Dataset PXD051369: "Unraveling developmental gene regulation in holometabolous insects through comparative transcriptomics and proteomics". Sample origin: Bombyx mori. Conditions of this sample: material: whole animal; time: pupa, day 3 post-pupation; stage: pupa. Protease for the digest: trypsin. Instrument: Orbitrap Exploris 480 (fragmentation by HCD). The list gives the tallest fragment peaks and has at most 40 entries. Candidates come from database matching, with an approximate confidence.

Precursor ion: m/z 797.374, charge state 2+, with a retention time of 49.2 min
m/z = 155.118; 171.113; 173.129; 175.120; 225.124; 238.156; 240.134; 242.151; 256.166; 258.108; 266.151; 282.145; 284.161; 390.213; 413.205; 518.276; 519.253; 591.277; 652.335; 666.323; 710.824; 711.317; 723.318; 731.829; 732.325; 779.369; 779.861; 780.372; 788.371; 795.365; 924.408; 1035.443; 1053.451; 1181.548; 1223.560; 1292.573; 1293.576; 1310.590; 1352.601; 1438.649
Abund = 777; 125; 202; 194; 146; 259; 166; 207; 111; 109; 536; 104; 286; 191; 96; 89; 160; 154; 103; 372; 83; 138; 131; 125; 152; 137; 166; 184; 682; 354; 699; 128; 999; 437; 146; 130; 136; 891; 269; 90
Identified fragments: y1 at 175.120 | y3 at 390.213 | y4 at 519.253 | y5 at 666.323 | y6 at 795.365 | y7 at 924.408 | y8 at 1053.451 | y9 at 1181.548 | y9++ at 591.277 | y10 at 1310.590 | y11 at 1438.649 | b2 at 284.161 | b3 at 413.205 | y8-H2O at 1035.443 | y10-H2O at 1292.573 | y11-H2O++ at 710.824 | y11-NH3++ at 711.317 | b2-H2O at 266.151 | b5-H2O at 652.335 | a2 at 256.166 | p-H2O++ at 788.371 | int(QE) at 258.108 | y10-H2O 13C at 1293.576
Suggested sequence: (+42.01)-IQEKEEEFENTR 0.85
Calculated monoisotopic mass: 1592.7318 Da
Matched intensity: 68%
Bonds covered: 10 of 11